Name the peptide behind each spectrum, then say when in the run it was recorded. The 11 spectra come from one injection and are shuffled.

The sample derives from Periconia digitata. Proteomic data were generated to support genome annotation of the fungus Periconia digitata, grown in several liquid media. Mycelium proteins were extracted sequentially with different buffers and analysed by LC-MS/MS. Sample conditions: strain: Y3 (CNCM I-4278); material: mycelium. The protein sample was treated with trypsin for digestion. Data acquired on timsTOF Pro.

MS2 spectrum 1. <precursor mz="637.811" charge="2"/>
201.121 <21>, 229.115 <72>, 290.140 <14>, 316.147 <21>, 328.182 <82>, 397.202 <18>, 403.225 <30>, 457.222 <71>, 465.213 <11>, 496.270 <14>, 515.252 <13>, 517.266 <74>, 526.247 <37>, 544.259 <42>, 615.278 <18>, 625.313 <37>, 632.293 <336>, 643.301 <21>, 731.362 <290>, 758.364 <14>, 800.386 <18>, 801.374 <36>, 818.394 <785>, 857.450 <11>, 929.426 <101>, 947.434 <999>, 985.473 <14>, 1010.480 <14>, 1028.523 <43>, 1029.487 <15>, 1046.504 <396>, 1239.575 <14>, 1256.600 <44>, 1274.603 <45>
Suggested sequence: DLVESVDNLDR - very high
Interpreted peaks: 201.121 = a2; 229.115 = b2; 290.140 = y2; 316.147 = internal VES; 328.182 = b3; 403.225 = y3; 457.222 = b4; 465.213 = y8-H2O^2; 517.266 = y4; 526.247 = b5-H2O; 544.259 = b5; 615.278 = y5-NH3; 625.313 = b6-H2O; 632.293 = y5; 731.362 = y6; 800.386 = y7-H2O; 801.374 = y7-NH3; 818.394 = y7; 929.426 = y8-H2O; 947.434 = y8; 985.473 = b9; 1029.487 = y9-NH3; 1046.504 = y9; 1274.603 = precursor
Elution time: 29.8 minutes

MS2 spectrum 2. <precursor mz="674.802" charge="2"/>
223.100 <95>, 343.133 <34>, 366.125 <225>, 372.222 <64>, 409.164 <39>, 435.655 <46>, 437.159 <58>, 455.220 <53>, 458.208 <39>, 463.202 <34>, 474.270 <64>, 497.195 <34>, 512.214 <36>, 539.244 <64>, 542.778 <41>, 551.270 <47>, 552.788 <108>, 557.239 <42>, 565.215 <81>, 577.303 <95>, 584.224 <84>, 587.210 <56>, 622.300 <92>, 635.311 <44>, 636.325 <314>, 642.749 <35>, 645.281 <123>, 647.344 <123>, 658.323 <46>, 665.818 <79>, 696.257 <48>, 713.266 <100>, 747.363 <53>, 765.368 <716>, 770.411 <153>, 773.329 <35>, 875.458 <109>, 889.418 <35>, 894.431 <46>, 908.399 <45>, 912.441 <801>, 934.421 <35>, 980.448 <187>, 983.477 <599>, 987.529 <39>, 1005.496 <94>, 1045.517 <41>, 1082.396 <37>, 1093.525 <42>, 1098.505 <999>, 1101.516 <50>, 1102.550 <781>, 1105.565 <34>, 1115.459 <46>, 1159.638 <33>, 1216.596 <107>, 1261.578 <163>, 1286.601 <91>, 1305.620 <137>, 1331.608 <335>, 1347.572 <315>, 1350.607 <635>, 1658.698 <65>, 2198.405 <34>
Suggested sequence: SYDAFEYTGPAK - very high
Interpreted peaks: 366.125 = b3; 372.222 = y4; 409.164 = a4; 437.159 = b4; 497.195 = internal YDAF; 584.224 = b5; 636.325 = y6; 713.266 = b6; 747.363 = y7-H2O; 765.368 = y7; 894.431 = y8-H2O; 912.441 = y8; 983.477 = y9; 1098.505 = y10; 1261.578 = y11
Elution time: 23.2 minutes

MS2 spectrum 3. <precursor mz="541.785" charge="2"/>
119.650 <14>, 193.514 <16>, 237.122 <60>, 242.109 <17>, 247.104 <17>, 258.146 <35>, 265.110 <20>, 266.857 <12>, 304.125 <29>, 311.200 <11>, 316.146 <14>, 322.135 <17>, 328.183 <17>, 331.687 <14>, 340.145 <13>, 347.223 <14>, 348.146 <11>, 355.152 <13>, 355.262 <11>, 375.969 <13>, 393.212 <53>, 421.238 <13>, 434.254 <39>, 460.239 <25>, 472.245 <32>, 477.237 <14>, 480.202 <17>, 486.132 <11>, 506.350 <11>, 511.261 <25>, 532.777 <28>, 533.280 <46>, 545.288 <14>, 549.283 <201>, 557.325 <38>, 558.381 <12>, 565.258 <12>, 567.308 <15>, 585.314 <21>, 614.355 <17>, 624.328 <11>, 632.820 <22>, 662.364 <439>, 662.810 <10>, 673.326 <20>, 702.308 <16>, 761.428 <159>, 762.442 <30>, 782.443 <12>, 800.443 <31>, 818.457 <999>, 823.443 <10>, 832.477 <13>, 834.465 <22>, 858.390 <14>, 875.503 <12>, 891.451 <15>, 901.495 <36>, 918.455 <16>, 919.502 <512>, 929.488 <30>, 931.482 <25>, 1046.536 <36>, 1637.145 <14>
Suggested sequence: YTGVIDSLSK - very high
Interpreted peaks: 237.122 = a2; 247.104 = b2-H2O; 265.110 = b2; 304.125 = b3-H2O; 316.146 = internal IDS; 322.135 = b3; 328.183 = internal VID; 331.687 = y6^2; 347.223 = y3; 434.254 = y4; 532.777 = precursor-H2O^2; 533.280 = precursor-NH3^2; 549.283 = y5; 662.364 = y6; 761.428 = y7; 800.443 = y8-H2O; 818.457 = y8; 901.495 = y9-H2O; 918.455 = b9-H2O; 919.502 = y9
Elution time: 22.3 minutes

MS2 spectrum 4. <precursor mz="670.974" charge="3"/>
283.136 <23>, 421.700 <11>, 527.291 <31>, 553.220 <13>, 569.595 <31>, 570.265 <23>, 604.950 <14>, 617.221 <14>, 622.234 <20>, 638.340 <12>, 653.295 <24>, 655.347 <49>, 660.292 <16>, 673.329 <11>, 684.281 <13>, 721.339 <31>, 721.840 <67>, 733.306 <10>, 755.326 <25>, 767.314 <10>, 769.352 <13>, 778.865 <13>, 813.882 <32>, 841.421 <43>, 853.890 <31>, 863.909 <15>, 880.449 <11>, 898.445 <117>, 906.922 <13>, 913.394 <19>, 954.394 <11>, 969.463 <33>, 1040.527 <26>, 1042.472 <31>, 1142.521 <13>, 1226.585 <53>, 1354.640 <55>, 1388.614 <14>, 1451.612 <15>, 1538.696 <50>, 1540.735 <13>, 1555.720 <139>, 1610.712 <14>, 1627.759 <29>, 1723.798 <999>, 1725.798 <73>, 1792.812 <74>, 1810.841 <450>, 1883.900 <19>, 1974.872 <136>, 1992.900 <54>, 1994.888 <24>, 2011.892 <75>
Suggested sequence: EASPANSQGEAAGWQSVGHK - very high
Interpreted peaks: 283.136 = internal PAN; 527.291 = y5; 553.220 = b6-NH3; 655.347 = y6; 721.339 = y14^2; 767.314 = b8-H2O; 769.352 = y15-H2O^2; 813.882 = y16^2; 841.421 = y7; 853.890 = y17-NH3^2; 880.449 = y8-H2O; 898.445 = y8; 1040.527 = y10; 1226.585 = y12; 1354.640 = y13; 1538.696 = y15-NH3; 1555.720 = y15; 1723.798 = y17; 1792.812 = y18-H2O; 1810.841 = y18
Elution time: 13.6 minutes

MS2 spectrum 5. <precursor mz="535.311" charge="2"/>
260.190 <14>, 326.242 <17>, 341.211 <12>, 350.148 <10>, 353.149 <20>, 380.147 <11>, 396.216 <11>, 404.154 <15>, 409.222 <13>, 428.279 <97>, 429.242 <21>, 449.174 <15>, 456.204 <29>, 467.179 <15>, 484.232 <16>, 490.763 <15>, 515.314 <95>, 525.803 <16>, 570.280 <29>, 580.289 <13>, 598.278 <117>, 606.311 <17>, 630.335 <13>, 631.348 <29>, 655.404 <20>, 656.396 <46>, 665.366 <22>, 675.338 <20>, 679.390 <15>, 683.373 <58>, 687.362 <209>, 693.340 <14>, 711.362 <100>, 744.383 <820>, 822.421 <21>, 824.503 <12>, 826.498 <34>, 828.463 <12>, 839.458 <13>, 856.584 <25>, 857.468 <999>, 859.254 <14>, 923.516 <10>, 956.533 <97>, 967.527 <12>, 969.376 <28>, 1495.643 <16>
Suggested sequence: LVLGGDSPAIK - very high
Interpreted peaks: 326.242 = b3; 428.279 = y4; 429.242 = y9^2; 515.314 = y5; 630.335 = y6; 687.362 = y7; 744.383 = y8; 839.458 = y9-H2O; 857.468 = y9; 923.516 = b10; 956.533 = y10
Elution time: 23.0 minutes

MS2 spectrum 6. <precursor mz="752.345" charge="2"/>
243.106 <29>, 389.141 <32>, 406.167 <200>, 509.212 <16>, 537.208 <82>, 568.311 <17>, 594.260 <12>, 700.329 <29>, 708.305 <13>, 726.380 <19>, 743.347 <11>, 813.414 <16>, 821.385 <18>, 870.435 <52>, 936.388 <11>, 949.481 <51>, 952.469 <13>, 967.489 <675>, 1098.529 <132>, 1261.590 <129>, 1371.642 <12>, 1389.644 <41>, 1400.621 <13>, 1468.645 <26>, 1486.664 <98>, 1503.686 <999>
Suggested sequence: NQYMPGSGTGHNLK - very high
Interpreted peaks: 243.106 = b2; 389.141 = b3-NH3; 406.167 = b3; 509.212 = a4; 537.208 = b4; 568.311 = y5; 726.380 = y7; 743.347 = precursor-H2O^2; 813.414 = y8; 870.435 = y9; 936.388 = b9; 949.481 = y10-H2O; 967.489 = y10; 1098.529 = y11; 1261.590 = y12; 1371.642 = y13-H2O; 1389.644 = y13; 1503.686 = precursor
Elution time: 10.8 minutes

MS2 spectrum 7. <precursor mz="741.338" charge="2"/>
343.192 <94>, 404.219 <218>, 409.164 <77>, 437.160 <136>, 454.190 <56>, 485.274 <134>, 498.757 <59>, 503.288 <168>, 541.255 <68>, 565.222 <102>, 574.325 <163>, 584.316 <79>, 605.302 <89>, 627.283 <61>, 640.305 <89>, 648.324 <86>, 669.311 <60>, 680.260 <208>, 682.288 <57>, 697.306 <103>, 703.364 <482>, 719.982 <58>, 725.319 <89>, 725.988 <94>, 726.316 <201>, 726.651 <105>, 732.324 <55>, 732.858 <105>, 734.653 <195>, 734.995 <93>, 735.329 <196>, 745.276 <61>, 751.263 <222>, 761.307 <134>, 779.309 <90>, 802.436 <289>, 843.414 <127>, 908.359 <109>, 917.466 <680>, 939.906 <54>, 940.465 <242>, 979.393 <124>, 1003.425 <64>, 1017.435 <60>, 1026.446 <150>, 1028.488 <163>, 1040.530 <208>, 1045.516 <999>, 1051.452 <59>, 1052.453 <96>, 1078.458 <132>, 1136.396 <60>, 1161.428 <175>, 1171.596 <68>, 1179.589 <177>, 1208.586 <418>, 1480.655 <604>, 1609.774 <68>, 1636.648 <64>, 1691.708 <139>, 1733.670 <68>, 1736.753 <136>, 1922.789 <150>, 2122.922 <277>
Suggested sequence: DSAYQDVEAVGATR - very high
Interpreted peaks: 404.219 = y4; 437.160 = b4; 485.274 = y5-H2O; 503.288 = y5; 565.222 = b5; 574.325 = y6; 640.305 = y12^2; 680.260 = b6; 703.364 = y7; 732.324 = precursor-H2O^2; 761.307 = b7-H2O; 779.309 = b7; 802.436 = y8; 908.359 = b8; 917.466 = y9; 979.393 = b9; 1028.488 = y10-NH3; 1045.516 = y10; 1078.458 = b10; 1208.586 = y11
Elution time: 22.9 minutes

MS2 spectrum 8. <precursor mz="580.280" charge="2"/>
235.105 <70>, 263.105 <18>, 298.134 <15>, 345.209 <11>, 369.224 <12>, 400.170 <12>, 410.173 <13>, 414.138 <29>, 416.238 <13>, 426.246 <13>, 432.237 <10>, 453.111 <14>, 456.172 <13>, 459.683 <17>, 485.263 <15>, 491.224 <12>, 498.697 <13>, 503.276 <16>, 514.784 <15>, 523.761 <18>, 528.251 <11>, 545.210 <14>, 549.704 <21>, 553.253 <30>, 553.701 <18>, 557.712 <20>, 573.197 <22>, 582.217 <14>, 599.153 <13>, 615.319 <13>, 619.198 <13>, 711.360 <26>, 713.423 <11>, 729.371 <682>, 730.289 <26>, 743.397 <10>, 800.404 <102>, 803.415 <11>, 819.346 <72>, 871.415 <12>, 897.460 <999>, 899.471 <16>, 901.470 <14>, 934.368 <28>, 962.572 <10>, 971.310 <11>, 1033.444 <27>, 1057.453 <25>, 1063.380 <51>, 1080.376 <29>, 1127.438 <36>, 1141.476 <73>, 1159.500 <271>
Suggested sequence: DFPAPEASPTK - very high
Interpreted peaks: 235.105 = a2; 263.105 = b2; 298.134 = internal APE; 345.209 = y3; 432.237 = y4; 485.263 = y5-H2O; 503.276 = y5; 553.253 = internal PAPEAS; 711.360 = y7-H2O; 729.371 = y7; 800.404 = y8; 897.460 = y9
Elution time: 18.9 minutes

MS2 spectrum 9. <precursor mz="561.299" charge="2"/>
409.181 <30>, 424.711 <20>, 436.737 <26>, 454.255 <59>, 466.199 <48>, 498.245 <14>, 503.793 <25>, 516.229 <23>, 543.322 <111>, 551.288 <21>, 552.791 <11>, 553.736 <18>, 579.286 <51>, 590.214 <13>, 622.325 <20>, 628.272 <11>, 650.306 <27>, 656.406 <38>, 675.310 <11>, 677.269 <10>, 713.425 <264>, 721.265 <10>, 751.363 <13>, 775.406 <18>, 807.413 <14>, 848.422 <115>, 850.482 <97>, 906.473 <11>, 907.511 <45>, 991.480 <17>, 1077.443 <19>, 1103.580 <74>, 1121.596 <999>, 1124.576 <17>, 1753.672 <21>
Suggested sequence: DVGHGLPVTAR - very high
Interpreted peaks: 409.181 = b4; 454.255 = y9^2; 466.199 = b5; 503.793 = y10^2; 543.322 = y5; 551.288 = a6; 552.791 = precursor-NH3^2; 579.286 = b6; 656.406 = y6; 713.425 = y7; 775.406 = b8; 850.482 = y8; 907.511 = y9; 1121.596 = precursor
Elution time: 14.9 minutes

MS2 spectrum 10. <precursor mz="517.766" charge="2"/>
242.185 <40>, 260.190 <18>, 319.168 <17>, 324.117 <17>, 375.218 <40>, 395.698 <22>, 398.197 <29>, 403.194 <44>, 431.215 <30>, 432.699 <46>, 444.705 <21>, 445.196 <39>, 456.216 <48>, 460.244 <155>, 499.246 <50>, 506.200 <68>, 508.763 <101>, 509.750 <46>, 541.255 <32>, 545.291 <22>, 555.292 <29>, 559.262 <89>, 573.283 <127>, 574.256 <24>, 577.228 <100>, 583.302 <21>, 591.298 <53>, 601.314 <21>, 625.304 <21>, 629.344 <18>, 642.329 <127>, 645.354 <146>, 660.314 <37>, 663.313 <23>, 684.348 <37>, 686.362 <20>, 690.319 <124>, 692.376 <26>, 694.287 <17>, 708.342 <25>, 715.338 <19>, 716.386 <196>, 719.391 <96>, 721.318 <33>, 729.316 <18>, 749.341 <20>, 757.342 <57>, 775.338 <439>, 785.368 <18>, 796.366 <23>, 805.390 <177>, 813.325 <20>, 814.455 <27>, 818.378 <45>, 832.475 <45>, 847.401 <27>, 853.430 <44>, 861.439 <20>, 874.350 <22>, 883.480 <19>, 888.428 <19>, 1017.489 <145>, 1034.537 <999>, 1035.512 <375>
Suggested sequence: DSLKDTDLK - very high
Interpreted peaks: 242.185 = y2-H2O; 375.218 = y3; 508.763 = precursor-H2O^2; 541.255 = b5-H2O; 559.262 = b5; 573.283 = y5-H2O; 591.298 = y5; 660.314 = b6; 719.391 = y6; 757.342 = b7-H2O; 775.338 = b7; 814.455 = y7-H2O; 832.475 = y7; 888.428 = b8; 1034.537 = precursor
Elution time: 10.4 minutes

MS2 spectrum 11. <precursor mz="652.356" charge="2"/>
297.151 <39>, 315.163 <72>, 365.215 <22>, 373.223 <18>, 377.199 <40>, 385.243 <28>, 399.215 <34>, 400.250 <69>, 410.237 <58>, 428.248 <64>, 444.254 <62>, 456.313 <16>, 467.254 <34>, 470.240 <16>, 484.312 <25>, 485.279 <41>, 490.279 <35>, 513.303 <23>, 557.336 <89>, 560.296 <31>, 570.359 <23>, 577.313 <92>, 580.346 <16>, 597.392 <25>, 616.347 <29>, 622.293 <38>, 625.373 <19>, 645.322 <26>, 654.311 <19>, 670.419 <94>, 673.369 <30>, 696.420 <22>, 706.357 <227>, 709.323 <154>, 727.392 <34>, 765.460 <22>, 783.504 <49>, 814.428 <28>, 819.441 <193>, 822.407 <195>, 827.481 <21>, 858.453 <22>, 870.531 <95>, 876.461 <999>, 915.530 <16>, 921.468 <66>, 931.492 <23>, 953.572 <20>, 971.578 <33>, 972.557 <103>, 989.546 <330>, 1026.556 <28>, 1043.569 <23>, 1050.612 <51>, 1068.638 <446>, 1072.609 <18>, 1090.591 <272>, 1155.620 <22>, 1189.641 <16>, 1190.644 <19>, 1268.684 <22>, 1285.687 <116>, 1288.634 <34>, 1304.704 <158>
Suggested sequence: GGVTLGLESLTEK - very high
Interpreted peaks: 297.151 = b4-H2O; 315.163 = b4; 377.199 = y3; 385.243 = internal TLGL; 400.250 = a5; 410.237 = b5-H2O; 428.248 = b5; 467.254 = b6-H2O; 490.279 = y4; 560.296 = y5-NH3; 577.313 = y5; 580.346 = b7-H2O; 706.357 = y6; 727.392 = b8; 814.428 = b9; 819.441 = y7; 858.453 = y8-H2O; 876.461 = y8; 989.546 = y9; 1090.591 = y10
Apparently also in the isolation window: AYPTSLILAPTR, 2+, precursor 651.87. Ions: 444.254 = y4; 557.336 = y5; 670.419 = y6; 783.504 = y7; 870.531 = y8; 971.578 = y9; 1068.638 = y10
Elution time: 31.1 minutes